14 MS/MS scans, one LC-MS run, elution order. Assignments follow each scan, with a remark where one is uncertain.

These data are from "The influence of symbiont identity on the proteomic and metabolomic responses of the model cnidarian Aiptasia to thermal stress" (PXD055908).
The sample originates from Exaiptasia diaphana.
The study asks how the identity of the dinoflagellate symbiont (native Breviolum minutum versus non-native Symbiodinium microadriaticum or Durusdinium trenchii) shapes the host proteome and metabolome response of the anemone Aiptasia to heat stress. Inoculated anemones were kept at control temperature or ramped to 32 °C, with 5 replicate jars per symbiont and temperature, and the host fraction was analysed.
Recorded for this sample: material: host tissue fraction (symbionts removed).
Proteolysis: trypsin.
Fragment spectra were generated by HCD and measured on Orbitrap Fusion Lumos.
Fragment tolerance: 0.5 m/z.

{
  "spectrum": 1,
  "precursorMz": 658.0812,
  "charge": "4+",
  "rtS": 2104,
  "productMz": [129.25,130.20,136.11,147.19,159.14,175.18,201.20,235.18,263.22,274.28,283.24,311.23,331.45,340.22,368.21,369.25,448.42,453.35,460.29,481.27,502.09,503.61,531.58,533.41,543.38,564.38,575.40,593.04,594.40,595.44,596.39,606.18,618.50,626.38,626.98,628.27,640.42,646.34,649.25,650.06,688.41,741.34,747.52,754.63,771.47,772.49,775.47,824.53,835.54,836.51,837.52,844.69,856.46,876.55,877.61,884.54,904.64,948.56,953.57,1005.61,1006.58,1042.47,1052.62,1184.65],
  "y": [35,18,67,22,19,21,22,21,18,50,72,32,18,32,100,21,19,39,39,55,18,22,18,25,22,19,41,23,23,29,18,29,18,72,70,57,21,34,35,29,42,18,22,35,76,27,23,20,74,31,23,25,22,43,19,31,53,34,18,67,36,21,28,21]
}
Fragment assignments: 147.19: y1, 331.45: y3, 533.41: y5, 646.34: y6, 775.47: y7, 904.64: y8, 283.24: b4++, 953.57: a8
Proposed peptide: (+57.02)-HKLESEISEMKQDIEELDSALK (very low) or H(+57.02)KLESEISEMKQDIEELDSALK (very low) or HKLESEISEMKQD(+57.02)IEELDSALK (very low) or HKLESEISEMKQDIE(+57.02)ELDSALK (very low)

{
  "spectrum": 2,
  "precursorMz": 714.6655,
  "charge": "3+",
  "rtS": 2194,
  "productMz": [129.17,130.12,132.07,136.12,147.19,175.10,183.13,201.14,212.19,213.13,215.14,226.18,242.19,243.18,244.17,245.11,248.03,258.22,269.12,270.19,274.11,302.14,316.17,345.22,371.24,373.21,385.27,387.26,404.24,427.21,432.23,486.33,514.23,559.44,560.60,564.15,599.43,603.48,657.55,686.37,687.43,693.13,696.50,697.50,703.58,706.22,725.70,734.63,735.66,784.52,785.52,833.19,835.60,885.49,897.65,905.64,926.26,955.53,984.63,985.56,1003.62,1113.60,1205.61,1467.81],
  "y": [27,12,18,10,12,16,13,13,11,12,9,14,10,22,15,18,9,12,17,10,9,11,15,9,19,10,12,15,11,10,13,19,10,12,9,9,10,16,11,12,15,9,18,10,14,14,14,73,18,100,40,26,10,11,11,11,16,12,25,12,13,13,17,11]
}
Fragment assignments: 175.10: y1, 345.22: y3, 559.44: y5, 696.50: y6, 955.53: y8, 657.55: y11++, 1467.81: y13, 734.63: y13++, 243.18: b2, 835.60: y15-H2O++, 226.18: b2-NH3, 215.14: a2, 136.12: immonium Y, 697.50: y6 M+1
Proposed peptide: NQPNGYPGDQDC(+57.02)VHTLGLR picked at isotope +1 (very high)
Calculated monoisotopic mass: 2139.9756 Da

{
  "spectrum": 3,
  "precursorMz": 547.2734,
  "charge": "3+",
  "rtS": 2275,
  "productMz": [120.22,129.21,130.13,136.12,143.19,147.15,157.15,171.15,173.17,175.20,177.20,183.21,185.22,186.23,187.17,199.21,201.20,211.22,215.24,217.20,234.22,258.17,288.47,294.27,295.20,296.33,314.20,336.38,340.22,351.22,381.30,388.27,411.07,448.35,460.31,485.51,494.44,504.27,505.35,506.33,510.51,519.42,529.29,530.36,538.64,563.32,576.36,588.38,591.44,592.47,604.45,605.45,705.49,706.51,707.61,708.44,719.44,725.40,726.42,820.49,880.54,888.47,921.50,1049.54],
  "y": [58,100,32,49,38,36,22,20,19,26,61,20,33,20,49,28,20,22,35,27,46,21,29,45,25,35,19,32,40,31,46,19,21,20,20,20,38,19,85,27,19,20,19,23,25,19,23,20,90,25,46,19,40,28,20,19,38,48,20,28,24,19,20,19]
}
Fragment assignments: 147.15: y1, 234.22: y2, 381.30: y3, 494.44: y4, 591.44: y5, 296.33: y5++, 705.49: y6, 921.50: y8, 157.15: b1, 294.27: b2, 351.22: b3, 448.35: b4, 505.35: b5, 604.45: b6, 719.44: b7, 1049.54: b10, 217.20: y2-NH3, 129.21: a1 or y1-H2O, 411.07: y7++ or b8++, 820.49: y7 or b8, 120.22: immonium F, 506.33: b5 M+1, 592.47: y5 M+1, 605.45: b6 M+1
Proposed peptide: (+57.02)-VHGPGVDTDNPLFSK (moderate) or VH(+57.02)GPGVDTDNPLFSK (very low)

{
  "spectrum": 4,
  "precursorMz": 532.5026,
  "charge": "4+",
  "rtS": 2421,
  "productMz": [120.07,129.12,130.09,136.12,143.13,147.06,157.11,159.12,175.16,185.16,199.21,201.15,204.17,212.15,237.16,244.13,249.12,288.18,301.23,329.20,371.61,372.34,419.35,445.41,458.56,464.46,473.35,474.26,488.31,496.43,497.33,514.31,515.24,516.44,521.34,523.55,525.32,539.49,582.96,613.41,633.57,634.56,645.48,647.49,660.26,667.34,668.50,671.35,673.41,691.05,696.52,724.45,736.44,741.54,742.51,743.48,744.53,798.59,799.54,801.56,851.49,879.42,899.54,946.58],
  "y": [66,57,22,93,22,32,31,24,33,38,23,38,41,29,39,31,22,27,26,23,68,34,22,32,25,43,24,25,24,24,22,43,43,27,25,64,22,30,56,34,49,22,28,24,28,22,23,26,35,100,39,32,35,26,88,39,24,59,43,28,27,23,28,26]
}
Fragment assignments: 175.16: y1, 288.18: y2, 645.48: y5, 742.51: y6, 946.58: y8, 539.49: y9++, 582.96: y10++, 647.49: y11++, 464.46: y12+++, 801.56: y14++, 736.44: b6, 741.54: b13++, 798.59: b14++, 157.11: y1-H2O, 525.32: b4 or b9++, 120.07: immonium F, 159.12: immonium W, 743.48: y6 M+1
Proposed peptide: NSWHPNPESMGFPNDKLR picked at isotope +1 (very high)
Calculated monoisotopic mass: 2124.9800 Da

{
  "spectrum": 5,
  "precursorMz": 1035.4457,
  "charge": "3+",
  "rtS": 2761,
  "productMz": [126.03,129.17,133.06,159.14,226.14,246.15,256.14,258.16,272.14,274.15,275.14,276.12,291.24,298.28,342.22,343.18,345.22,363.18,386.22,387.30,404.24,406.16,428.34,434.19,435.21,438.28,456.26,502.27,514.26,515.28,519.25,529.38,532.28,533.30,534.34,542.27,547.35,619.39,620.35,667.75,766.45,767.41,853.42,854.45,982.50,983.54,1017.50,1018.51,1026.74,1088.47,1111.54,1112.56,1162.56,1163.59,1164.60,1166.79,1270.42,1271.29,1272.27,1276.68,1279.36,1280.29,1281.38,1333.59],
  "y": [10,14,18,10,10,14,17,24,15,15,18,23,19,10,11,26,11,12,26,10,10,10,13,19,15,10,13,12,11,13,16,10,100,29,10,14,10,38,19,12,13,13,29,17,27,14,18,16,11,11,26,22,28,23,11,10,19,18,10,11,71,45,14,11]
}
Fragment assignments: 275.14: y2, 435.21: y3, 532.28: y4, 619.39: y5, 766.45: y6, 853.42: y7, 982.50: y8, 1111.54: y9, 1166.79: y20++, 1279.36: y22++, 159.14: b2, 274.15: b3, 434.19: b4, 547.35: b5, 1088.47: b9, 129.17: y1-H2O, 258.16: y2-NH3, 514.26: y4-H2O, 515.28: y4-NH3, 256.14: b3-H2O, 246.15: a3, 406.16: a4, 519.25: a5, 533.30: y4 M+1, 620.35: y5 M+1, 854.45: y7 M+1, 983.54: y8 M+1, 1112.56: y9 M+1
Proposed peptide: ASDC(+57.02)LPQC(+57.02)RPGTYSDNGLEESFSPC(+57.02)QK picked at isotope +1 (high)
Calculated monoisotopic mass: 3102.3117 Da

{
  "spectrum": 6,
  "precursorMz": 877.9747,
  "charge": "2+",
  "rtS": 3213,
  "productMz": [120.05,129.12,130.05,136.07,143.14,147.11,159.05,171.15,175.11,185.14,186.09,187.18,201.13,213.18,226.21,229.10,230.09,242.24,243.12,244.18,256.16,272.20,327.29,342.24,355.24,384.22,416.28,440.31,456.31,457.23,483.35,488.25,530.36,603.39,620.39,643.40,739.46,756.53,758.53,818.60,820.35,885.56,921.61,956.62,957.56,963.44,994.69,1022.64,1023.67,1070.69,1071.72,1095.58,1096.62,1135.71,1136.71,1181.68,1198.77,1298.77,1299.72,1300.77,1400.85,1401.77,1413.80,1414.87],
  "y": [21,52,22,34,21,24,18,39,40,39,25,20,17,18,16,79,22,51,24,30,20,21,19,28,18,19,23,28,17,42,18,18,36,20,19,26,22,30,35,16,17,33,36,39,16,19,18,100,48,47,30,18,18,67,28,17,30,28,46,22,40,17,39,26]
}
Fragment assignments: 175.11: y1, 416.28: y3, 758.53: y6, 921.61: y7, 1022.64: y8, 1135.71: y9, 1298.77: y10, 1413.80: y11, 229.10: b2, 342.24: b3, 457.23: b4, 620.39: b5, 440.31: b4-NH3, 603.39: b5-NH3, 201.13: a2, 136.07: immonium Y, 1023.67: y8 M+1, 1136.71: y9 M+1, 1414.87: y11 M+1
Proposed peptide: (+57.02)-GNIDYITYTQILKR (moderate)

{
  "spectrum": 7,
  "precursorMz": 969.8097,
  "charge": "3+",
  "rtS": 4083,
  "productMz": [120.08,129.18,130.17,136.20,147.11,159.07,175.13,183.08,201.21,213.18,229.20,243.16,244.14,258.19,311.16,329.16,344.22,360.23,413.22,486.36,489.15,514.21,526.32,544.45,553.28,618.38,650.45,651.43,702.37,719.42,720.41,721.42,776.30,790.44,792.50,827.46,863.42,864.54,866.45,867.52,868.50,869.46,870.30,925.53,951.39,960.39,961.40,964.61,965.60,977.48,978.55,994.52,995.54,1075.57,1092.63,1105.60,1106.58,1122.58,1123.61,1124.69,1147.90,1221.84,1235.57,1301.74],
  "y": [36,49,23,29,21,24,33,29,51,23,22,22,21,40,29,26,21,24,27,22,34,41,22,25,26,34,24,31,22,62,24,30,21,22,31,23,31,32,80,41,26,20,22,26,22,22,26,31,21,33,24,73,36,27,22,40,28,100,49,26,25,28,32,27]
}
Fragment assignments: 175.13: y1, 360.23: y3, 489.15: y4, 618.38: y5, 719.42: y6, 866.45: y7, 994.52: y8, 1122.58: y9, 1235.57: y10, 229.20: b2, 344.22: b3, 544.45: b5, 702.37: y6-NH3, 977.48: y8-NH3, 413.22: b4-H2O, 526.32: b5-H2O, 827.46: b15-H2O++, 201.21: a2, 120.08: immonium F, 720.41: y6 M+1, 867.52: y7 M+1, 978.55: y8-NH3 M+1, 995.54: y8 M+1, 1123.61: y9 M+1
Proposed peptide: EVDSLNTQLKDVQNSIQQFTEENAR picked at isotope +1 (very high)
Calculated monoisotopic mass: 2905.4054 Da

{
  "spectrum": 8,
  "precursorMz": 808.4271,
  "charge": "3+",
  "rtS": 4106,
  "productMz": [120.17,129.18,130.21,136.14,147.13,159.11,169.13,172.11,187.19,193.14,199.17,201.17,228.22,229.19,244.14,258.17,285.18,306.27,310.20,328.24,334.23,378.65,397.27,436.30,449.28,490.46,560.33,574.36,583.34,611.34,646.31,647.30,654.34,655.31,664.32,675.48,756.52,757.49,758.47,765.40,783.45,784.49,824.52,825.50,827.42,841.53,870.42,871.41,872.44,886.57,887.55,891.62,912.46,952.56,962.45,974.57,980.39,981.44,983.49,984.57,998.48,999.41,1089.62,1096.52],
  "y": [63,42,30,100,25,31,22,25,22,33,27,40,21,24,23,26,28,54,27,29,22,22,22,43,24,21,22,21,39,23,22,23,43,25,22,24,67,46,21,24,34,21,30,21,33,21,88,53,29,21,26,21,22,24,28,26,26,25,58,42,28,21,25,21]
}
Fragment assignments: 147.13: y1, 756.52: y7, 827.42: y8, 974.57: y9, 1089.62: y10, 172.11: b2, 285.18: b3, 611.34: b6, 129.18: y1-H2O, 120.17: immonium F, 136.14: immonium Y
Proposed peptide: GNIVQVYPAVEYDFAPNTLIAK picked at isotope +1 (high)
Calculated monoisotopic mass: 2421.2580 Da

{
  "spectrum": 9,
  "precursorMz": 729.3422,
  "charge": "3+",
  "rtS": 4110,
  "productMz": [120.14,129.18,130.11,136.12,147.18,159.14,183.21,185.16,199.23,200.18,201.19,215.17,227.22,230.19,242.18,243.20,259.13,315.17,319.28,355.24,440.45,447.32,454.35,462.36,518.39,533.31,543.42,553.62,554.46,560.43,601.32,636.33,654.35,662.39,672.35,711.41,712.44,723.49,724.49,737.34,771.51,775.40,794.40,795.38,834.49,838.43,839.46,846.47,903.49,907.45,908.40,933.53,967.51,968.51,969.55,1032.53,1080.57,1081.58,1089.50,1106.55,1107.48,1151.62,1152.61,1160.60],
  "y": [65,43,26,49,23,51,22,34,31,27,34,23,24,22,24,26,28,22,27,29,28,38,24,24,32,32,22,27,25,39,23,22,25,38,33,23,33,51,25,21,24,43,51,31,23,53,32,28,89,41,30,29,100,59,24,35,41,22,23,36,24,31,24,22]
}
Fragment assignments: 319.28: y3, 447.32: y4, 560.43: y5, 838.43: y7, 967.51: y8, 1080.57: y9, 1151.62: y10, 737.34: b5, 794.40: b6, 907.45: b7, 454.35: b7++, 518.39: b8++, 1106.55: b9, 215.17: y2-NH3, 543.42: y5-NH3, 533.31: b4-H2O, 1089.50: b9-NH3, 601.32: b10-H2O++, 120.14: immonium F, 136.12: immonium Y, 795.38: b6 M+1, 839.46: y7 M+1, 908.40: b7 M+1, 968.51: y8 M+1, 1081.58: y9 M+1, 1107.48: b9 M+1, 1152.61: y10 M+1
Proposed peptide: KC(+57.02)DFE(+57.02)GLQAIEDYLQSGR (low) or KC(+57.02)D(+57.02)FEGLQAIEDYLQSGR (very low)

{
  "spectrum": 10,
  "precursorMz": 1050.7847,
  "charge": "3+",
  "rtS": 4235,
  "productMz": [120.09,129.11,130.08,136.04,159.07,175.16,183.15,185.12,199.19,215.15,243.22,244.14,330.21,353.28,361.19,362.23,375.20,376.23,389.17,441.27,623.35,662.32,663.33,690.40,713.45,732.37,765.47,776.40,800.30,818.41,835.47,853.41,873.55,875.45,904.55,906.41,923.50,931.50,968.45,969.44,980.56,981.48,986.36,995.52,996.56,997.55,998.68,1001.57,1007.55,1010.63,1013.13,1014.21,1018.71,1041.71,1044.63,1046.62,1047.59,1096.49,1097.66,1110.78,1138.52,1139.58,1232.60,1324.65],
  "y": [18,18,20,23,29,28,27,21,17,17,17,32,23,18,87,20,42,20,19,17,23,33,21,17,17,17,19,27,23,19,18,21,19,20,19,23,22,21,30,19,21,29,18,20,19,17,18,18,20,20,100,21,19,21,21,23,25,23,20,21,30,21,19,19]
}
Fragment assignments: 175.16: y1, 361.19: y2, 623.35: y4, 853.41: y6, 968.45: y7, 1096.49: y8, 662.32: y10++, 1013.13: y25+++, 931.50: b9, 1018.71: b18-H2O++, 183.15: a2, 120.09: immonium F, 136.04: immonium Y, 159.07: immonium W, 362.23: y2 M+1, 969.44: y7 M+1, 1097.66: y8 M+1
Proposed peptide: IPPGGC(+57.02)SFDLDWC(+57.02)GYTNLKDDDFDWR picked at isotope +1 (high)
Calculated monoisotopic mass: 3148.3331 Da

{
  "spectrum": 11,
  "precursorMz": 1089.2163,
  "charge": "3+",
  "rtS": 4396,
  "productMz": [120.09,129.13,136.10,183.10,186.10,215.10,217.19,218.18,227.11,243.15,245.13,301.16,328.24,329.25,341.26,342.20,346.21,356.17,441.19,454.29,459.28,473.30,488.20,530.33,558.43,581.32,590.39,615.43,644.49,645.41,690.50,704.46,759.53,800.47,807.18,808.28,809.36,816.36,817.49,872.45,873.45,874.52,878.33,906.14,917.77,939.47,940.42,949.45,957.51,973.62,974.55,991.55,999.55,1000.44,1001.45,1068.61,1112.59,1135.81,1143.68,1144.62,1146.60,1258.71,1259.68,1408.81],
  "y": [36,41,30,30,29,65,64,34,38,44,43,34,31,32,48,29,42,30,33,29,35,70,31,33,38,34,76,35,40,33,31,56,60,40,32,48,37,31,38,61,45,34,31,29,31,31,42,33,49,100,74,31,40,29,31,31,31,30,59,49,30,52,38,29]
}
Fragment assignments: 218.18: y2, 346.21: y3, 459.28: y4, 530.33: y5, 644.49: y6, 759.53: y7, 872.45: y8, 973.62: y9, 1143.68: y11, 1258.71: y12, 808.28: y15++, 243.15: b2, 957.51: b8, 1146.60: b20++, 129.13: y1-H2O, 328.24: y3-H2O, 215.10: a2, 120.09: immonium F, 974.55: y9 M+1, 1144.62: y11 M+1, 1259.68: y12 M+1
Proposed peptide: EIPENFKVTSEM(+15.99)VEPFLDGLTLDNAIQAK picked at isotope +1 (high)
Calculated monoisotopic mass: 3263.6272 Da

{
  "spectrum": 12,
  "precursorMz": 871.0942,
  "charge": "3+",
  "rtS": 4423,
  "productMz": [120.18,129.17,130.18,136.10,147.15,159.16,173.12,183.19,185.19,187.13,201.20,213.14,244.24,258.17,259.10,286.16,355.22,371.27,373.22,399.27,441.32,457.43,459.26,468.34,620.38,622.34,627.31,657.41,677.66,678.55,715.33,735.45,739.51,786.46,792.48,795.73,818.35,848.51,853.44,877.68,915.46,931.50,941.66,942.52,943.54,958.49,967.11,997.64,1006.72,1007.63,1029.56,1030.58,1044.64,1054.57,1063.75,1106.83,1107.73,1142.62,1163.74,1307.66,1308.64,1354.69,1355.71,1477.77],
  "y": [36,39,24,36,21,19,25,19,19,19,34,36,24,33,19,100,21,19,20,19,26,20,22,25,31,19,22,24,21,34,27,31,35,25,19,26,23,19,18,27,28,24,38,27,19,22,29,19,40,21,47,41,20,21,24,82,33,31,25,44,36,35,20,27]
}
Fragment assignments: 147.15: y1, 620.38: y5, 735.45: y6, 848.51: y7, 1307.66: y12, 1477.77: y14, 739.51: y14++, 877.68: y16++, 1006.72: y18++, 1106.83: y20++, 173.12: b2, 286.16: b3, 399.27: b4, 129.17: y1-H2O, 997.64: y18-H2O++, 468.34: b5-H2O, 258.17: a3, 371.27: a4, 136.10: immonium Y, 1308.64: y12 M+1
Proposed peptide: DGLISIEEYLGLGGSEEIDKETDK picked at isotope +1 (very high)
Calculated monoisotopic mass: 2609.2596 Da

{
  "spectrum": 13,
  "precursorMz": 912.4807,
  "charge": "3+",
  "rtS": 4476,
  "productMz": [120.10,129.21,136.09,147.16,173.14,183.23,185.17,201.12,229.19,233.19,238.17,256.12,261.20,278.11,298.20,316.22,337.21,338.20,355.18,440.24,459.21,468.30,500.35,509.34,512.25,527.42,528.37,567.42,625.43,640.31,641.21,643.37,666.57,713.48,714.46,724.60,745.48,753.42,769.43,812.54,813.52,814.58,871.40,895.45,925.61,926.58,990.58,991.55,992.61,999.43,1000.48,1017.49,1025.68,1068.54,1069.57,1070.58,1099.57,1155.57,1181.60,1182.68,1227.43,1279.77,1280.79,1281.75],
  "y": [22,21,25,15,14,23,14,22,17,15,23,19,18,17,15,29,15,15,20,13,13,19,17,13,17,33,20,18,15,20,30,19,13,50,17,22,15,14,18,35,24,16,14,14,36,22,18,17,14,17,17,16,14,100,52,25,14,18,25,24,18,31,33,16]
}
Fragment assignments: 147.16: y1, 527.42: y5, 713.48: y7, 812.54: y8, 925.61: y9, 1279.77: y13, 745.48: y15++, 261.20: b2, 640.31: b5, 769.43: b6, 1017.49: b8, 229.19: y2-NH3, 459.21: b4-H2O, 999.43: b8-H2O, 233.19: a2, 509.34: y5-H2O or b8++, 120.10: immonium F, 136.09: immonium Y, 714.46: y7 M+1, 926.58: y9 M+1
Proposed peptide: M(+15.99)LSEYEFTVEPLPGTVLVGEPIAVK picked at isotope +1 (very high)
Calculated monoisotopic mass: 2733.4187 Da

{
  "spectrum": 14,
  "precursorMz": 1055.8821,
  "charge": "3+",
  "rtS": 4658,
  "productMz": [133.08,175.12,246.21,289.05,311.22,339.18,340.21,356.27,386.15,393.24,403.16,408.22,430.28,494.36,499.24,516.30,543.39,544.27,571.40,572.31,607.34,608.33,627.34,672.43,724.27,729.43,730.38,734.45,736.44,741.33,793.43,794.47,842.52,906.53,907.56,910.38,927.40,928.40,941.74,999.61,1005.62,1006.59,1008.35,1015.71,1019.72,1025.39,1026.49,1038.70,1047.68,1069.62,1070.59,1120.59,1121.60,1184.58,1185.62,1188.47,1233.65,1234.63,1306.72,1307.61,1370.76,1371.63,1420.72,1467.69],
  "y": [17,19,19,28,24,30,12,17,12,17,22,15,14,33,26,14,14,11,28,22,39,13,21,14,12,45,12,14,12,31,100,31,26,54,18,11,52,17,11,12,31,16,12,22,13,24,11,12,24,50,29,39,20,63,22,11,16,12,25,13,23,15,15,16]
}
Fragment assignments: 175.12: y1, 1233.65: y11, 1467.69: y13, 734.45: y13++, 941.74: y17++, 1019.72: y19++, 430.28: b4, 672.43: b6, 1184.58: b11, 1370.76: y12 or b13, 1185.62: b11 M+1, 1234.63: y11 M+1
Proposed peptide: STIQEILQLTGVSVEVPHPDSDSETITLR picked at isotope +1 (moderate)